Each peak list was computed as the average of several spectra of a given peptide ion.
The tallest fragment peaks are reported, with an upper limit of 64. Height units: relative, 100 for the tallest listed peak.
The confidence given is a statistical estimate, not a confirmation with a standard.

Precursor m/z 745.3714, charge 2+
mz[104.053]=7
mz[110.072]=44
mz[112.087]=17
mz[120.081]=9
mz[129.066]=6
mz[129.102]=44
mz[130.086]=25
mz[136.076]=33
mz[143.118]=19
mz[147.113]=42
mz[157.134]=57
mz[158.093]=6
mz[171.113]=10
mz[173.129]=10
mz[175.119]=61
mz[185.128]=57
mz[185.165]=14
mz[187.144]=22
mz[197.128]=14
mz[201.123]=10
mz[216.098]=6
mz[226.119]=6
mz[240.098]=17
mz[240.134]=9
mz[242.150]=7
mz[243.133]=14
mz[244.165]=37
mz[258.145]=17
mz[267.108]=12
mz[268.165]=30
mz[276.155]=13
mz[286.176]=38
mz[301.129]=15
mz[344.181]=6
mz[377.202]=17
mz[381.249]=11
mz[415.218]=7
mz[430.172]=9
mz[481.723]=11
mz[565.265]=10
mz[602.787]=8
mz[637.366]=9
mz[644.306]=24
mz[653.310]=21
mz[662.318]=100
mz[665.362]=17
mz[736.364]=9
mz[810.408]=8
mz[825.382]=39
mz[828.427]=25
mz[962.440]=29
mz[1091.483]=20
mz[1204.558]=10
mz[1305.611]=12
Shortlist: {"ALTLEHYPGMTEK": "99%"}
Chemical formula: C66H104N16O21S | Theoretical neutral mass: 1488.7283 Da | Explained intensity: 75% | Backbone bonds with an ion: 10 of 12 | From protein: Molybdopterin synthase catalytic subunit (moaE, P30749) | Location: 49-61 | Taxon: Escherichia coli | Order not shown by the fragments: A1-L2, G9-M10
Assigned peaks:
- 147.11: y1
- 276.16: y2
- 377.20: y3
- 565.27: y5
- 662.32: y6
- 825.38: y7
- 962.44: y8
- 481.72: y8(2+)
- 1091.48: y9
- 1204.56: y10
- 602.79: y10(2+)
- 1305.61: y11
- 653.31: y11(2+)
- 185.13: b2
- 286.18: b3
- 665.36: b6
- 828.43: b7
- 129.10: y1-18
- 130.09: y1-17
- 258.15: y2-18
- 644.31: y6-18
- 268.17: b3-18
- 381.25: b4-18
- 810.41: b7-18
- 157.13: a2
- 637.37: a6
- 736.36: parent-18(2+)
- 243.13: internal-LE
- 267.11: internal-EH
- 301.13: internal-HY
- 344.18: internal-TLE
- 430.17: internal-EHY
- 104.05: immonium M
- 110.07: immonium H
- 136.08: immonium Y

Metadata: Derived from Escherichia coli. Fragmentation | HCD.